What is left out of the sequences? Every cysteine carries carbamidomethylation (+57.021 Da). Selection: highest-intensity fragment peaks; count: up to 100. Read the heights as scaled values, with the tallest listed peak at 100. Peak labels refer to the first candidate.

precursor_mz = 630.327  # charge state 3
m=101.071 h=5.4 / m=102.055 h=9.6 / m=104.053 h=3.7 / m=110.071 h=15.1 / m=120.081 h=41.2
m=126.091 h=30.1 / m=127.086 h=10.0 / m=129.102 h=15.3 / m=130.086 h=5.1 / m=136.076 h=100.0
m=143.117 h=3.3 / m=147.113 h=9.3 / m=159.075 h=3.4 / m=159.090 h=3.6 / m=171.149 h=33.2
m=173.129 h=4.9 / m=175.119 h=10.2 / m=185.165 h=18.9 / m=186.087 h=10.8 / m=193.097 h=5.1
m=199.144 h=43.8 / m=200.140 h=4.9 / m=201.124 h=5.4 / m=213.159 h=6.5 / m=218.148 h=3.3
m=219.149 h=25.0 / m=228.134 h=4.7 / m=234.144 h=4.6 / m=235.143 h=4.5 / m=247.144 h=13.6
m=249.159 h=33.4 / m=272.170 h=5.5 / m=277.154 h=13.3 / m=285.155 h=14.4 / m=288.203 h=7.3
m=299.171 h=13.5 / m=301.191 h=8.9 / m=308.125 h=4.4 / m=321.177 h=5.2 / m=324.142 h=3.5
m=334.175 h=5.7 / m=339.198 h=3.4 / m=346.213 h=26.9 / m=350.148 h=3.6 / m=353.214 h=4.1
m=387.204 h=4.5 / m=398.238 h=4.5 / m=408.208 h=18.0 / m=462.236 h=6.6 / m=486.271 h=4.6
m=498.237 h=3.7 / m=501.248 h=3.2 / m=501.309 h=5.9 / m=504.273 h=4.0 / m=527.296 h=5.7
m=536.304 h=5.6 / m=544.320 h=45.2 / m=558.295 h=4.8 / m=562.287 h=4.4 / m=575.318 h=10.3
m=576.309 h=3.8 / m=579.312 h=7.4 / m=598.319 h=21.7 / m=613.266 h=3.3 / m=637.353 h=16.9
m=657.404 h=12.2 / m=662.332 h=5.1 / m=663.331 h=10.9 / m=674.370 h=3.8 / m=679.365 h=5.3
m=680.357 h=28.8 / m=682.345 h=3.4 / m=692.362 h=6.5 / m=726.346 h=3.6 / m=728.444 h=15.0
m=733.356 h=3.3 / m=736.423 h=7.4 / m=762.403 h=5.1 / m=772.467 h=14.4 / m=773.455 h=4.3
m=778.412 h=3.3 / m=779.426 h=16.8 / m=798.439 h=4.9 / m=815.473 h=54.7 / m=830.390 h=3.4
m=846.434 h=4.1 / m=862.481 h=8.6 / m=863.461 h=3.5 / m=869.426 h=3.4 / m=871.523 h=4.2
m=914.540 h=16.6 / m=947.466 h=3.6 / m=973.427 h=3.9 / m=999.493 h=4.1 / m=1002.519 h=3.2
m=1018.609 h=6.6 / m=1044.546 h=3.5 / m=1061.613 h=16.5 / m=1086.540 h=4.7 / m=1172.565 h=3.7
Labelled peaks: 147.113 -> y(1), 234.144 -> y(2), 321.177 -> y(3), 408.208 -> y(4), 579.312 -> y(5), 680.357 -> y(6), 779.426 -> y(7), 1086.540 -> y(10), 863.461 -> y(16)(2+), 277.154 -> b(2), 462.236 -> b(4), 575.318 -> b(5), 129.102 -> y(1)-H2O, 130.086 -> y(1)-NH3, 562.287 -> y(5)-NH3, 663.331 -> y(6)-NH3, 762.403 -> y(7)-NH3, 558.295 -> b(5)-NH3, 249.159 -> a(2), 299.171 -> int. IAN, 308.125 -> int. SGY, 398.238 -> int. ANLV, 102.055 -> imm. E, 136.076 -> imm. Y
Call: YIANLVESGYVTK(+43.01)SSSK [90%]
Elemental formula: C83H133N21O29 | Calculated monoisotopic mass: 1887.9578 Da | Share of listed intensity explained: 31% | Cleavages seen: 12 of 16 | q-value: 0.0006 | Precursor neutral mass: 1887.959 Da | Order not shown by the fragments: A3-N4, V6-E7, S8-Y10

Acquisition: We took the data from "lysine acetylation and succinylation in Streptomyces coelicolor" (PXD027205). The sample originates from Streptomyces coelicolor. Mycelium from TSB with 50 mM glucose was lysed in urea buffer with deacetylase inhibitors, TCA-precipitated and trypsin-digested. Acetyl- or succinyl-lysine peptides were enriched with antibody beads and run by nanoLC-MS/MS, data-dependent top 20, on a Q Exactive Orbitrap. Sample conditions: strain: M145; material: mycelium cells; medium: TSB with 50 mM glucose; time: log phase, 2 days. Proteins were subjected to digestion with trypsin. Spectra from Q Exactive HF-X, fragmentation method HCD.